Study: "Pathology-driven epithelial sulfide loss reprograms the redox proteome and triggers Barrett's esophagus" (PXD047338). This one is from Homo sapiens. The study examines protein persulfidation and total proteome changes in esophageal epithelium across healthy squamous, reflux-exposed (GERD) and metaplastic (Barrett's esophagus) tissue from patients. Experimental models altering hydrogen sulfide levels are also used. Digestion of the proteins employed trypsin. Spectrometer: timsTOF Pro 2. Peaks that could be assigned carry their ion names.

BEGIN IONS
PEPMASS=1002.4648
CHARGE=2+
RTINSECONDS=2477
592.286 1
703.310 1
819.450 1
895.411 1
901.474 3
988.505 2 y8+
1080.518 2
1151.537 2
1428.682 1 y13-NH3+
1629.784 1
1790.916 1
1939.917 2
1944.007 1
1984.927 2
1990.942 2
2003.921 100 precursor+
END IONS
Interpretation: GKEDEGEEAASPM[+15.9949]LQIQR [tentative, 60%]
Measured neutral mass: 2002.915 Da